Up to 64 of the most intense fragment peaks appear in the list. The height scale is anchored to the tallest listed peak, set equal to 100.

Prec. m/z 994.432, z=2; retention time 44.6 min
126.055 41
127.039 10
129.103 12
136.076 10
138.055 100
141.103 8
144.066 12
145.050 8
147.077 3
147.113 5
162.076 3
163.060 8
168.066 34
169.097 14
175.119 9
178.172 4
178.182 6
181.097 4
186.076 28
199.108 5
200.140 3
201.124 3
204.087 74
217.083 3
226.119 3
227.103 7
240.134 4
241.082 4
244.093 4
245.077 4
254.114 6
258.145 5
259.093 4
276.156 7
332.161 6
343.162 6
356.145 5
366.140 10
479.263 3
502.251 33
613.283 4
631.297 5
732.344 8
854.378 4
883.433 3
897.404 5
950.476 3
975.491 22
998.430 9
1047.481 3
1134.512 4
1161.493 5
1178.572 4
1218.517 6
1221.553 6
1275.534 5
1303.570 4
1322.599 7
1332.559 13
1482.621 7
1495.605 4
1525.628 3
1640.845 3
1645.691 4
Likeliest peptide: SSPAYC(+57.02)TSSSDITEPEQ(+0.98)K
How sure: almost certain, 99%
Elemental formula: C81H126N20O36S; Calculated monoisotopic mass: 1986.8364 Da; Explained intensity: 20%; Cleavages seen: 11 of 17; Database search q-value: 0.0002; Observed mass: 1986.849 Da; Order taken from the database: S1-A4, S10-I12, P15-E16
Marked peaks: [(129.103, "y1-H2O"), (136.076, "imm Y"), (147.077, "a2"), (147.113, "y1"), (254.114, "b3-H2O"), (258.145, "y2-H2O"), (276.156, "y2"), (343.162, "b4"), (502.251, "y4"), (613.283, "y5-H2O"), (631.297, "y5"), (732.344, "y6"), (1047.481, "y9"), (1134.512, "y10"), (1221.553, "y11"), (1322.599, "y12"), (1482.621, "y13"), (1645.691, "y14")]

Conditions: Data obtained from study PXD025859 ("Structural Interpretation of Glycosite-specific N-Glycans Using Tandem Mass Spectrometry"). Recorded for this sample: organism: Mus musculus; material: brain; treatment: sialidase. The sample was digested using trypsin. Mass spectrometer: Orbitrap Fusion Lumos. Fragmentation method: HCD.